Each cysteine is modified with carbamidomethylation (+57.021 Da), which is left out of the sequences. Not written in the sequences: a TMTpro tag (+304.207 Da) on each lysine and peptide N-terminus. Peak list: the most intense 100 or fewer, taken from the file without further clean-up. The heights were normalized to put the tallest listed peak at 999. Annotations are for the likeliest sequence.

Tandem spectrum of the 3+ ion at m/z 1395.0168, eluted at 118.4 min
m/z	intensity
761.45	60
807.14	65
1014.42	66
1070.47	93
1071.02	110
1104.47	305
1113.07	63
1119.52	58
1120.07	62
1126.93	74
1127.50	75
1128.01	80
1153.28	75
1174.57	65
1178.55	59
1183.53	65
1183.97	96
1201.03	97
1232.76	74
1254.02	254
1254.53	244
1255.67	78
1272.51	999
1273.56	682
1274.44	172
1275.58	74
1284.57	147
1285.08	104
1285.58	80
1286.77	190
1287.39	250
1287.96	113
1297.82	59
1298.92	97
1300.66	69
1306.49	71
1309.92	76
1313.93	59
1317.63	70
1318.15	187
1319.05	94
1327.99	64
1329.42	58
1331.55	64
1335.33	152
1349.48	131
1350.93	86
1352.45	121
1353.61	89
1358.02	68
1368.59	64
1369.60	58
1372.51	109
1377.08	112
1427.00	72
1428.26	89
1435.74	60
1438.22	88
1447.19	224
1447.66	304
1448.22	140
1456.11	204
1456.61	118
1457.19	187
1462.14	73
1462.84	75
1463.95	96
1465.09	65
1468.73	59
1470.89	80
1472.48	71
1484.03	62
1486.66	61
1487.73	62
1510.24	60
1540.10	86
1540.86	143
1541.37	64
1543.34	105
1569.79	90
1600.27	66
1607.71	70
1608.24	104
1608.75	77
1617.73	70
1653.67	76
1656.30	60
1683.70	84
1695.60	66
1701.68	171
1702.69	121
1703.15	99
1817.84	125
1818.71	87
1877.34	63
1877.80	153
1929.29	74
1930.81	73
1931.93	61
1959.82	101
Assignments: y10 = 1104.47; b18++ = 1126.93; b19++ = 1183.53; y12-H2O = 1254.53; y12-H2O isotope = 1255.67; y12 = 1272.51; y12 isotope = 1273.56; b21++ = 1285.08; b22++ = 1349.48; y13-NH3 = 1368.59; y13-NH3 isotope = 1369.60; b24-H2O++ = 1447.19; b24++ = 1456.11; y14-H2O = 1468.73; y14 = 1486.66; y14 isotope = 1487.73; b26++ = 1540.10; y29++ = 1543.34; y30-H2O++ = 1569.79; b13-H2O = 1683.70; b13 = 1701.68; b13 isotope = 1702.69; y17 = 1817.84; y17 isotope = 1818.71; b32++ = 1877.80; y18 = 1930.81; y18 isotope = 1931.93
Sequence: LHDNENAWSGDSAPVELILSDETLPAPEFTAEPASR
Posterior probability: 0.90
Modified residues: only the fixed ones; Elemental formula: C177[13C]7H281N45[15N]2O64; Monoisotopic mass: 4182.0354 Da; Bonds covered: 9 of 35; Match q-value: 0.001; Precursor neutral mass: 4182.029 Da; Stretches of unproven order: L1-A7, W8-A13, P14-I18, S20-D21, T23-L24, P25-A26, P27-E32, P33-R36

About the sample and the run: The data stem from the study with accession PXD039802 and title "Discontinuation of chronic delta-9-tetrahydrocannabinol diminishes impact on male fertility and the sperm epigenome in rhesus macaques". The sample was taken from Macaca mulatta. Recorded for this sample: run type: fraction series; material: seminal fluid; mixed conditions: pre-THC, moderate THC, heavy THC and post-discontinuation samples plus pooled reference. Digestion: trypsin. Tandem mass spectra were obtained on Orbitrap Fusion. The fragment scans are low resolution (about ±0.5 m/z).